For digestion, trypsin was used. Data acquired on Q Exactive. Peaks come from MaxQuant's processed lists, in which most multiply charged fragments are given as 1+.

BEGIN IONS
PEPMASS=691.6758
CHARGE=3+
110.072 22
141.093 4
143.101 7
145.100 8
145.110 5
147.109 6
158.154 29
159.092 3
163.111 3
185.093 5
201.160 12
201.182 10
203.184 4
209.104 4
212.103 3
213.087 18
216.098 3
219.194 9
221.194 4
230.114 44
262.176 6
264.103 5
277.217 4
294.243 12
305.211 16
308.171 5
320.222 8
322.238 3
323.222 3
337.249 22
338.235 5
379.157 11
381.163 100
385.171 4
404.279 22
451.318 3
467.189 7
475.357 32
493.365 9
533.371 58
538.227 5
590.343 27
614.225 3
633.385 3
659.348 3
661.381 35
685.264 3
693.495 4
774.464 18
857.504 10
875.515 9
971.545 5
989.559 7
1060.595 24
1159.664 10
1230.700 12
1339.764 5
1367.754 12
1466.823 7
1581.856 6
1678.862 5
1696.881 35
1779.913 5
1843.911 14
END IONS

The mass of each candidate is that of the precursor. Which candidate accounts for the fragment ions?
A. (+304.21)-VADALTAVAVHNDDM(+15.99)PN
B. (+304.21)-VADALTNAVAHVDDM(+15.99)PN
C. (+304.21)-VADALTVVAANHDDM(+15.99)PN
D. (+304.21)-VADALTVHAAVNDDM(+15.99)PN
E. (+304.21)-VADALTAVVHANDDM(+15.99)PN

B

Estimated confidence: 99%
Fragment ions: {"y2": 230.114, "b1": 404.279, "b3": 590.343, "b4": 661.381, "b5": 774.464, "b6": 875.515, "b7": 989.559, "b8": 1060.595, "b9": 1159.664, "b10": 1230.700, "b11": 1367.754, "b12": 1466.823, "b13": 1581.856, "b14": 1696.881, "b15": 1843.911, "y2-H2O": 212.103, "y2-NH3": 213.087, "b6-H2O": 857.504, "b7-H2O": 971.545, "b14-H2O": 1678.862, "b15-CH4SO": 1779.913, "a4": 633.385, "a11": 1339.764, "AH internal": 209.104, "TN internal": 216.098, "VAH internal": 308.171, "HVDD internal": 467.189, "imm H": 110.072, "tag ion": 305.211}